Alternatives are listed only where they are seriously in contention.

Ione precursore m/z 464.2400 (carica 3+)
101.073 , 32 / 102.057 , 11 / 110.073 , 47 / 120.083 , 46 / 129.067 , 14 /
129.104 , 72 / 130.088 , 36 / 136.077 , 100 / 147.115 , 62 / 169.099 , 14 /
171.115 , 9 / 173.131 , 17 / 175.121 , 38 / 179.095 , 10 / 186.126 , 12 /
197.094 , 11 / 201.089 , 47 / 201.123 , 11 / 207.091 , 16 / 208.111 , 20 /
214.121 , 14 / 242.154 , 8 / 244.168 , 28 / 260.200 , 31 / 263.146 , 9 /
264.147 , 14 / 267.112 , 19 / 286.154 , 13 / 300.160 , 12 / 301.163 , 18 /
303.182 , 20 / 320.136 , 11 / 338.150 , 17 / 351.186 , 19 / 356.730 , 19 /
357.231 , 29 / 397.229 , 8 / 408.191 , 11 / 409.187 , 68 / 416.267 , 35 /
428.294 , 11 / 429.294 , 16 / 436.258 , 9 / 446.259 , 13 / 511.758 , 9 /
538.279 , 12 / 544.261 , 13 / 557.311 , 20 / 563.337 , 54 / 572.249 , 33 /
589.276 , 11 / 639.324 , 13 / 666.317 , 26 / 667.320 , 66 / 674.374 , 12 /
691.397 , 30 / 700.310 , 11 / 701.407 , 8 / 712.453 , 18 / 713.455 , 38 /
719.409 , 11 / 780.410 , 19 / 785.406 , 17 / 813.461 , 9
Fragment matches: 101.073 is immonium Q, 102.057 is immonium E, 110.073 is immonium H, 120.083 is immonium F, 136.077 is immonium Y, 175.121 is y1, 267.112 is b2, 286.154 is y2-NH3, 303.182 is y2, 320.136 is b3-H2O, 338.150 is b3, 409.187 is b4, 416.267 is y3, 544.261 is a5, 563.337 is y4, 572.249 is b5, 674.374 is y5-NH3, 691.397 is y5, 700.310 is b6
Putative peptide: HEAAYQQFIQR
Estimated confidence: confident
Mods: none
Monoisotopic mass: 1389.6789 Da
Bond coverage: 9 of 10
Observed mass: 1389.698 Da
Order not shown by the fragments: H1-E2

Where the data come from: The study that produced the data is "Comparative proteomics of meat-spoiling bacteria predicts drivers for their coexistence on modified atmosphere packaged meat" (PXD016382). Recorded for this sample: material: bacterial cells; medium: meat simulation medium; time: exponential growth phase. Protein digestion was performed with trypsin. Setup: Q Exactive HF-X, HCD.